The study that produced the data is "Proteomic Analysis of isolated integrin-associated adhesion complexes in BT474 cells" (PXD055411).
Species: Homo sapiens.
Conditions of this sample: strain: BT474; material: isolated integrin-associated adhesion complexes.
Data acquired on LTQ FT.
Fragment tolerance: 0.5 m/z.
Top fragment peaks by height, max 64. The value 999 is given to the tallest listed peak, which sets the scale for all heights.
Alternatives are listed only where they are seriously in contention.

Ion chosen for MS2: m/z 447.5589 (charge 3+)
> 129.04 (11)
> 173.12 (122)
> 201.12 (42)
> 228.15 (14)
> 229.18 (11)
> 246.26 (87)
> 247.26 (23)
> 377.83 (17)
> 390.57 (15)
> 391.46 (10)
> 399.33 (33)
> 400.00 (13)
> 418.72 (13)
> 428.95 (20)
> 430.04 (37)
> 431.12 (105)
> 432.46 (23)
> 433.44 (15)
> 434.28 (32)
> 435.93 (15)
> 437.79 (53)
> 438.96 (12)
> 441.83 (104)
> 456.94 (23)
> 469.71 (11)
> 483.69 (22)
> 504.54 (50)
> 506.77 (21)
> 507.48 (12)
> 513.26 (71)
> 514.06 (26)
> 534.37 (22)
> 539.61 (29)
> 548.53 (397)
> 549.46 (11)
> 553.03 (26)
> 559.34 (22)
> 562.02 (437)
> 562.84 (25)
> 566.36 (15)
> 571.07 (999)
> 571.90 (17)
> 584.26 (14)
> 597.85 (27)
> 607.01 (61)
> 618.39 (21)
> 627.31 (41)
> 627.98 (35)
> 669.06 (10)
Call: AEKLY[Phospho]PLP[Oxidation]SAR, moderate or AEKLY[Phospho]P[Oxidation]LPSAR, very low
Organism: Homo sapiens
Assigned peaks, taking the likeliest candidate:
mz,ion
571.07,y9^2+
562.02,y9-H2O^2+
548.53,b9^2+
173.12,a2
246.26,y2
201.12,b2
559.34,y5
506.77,y8^2+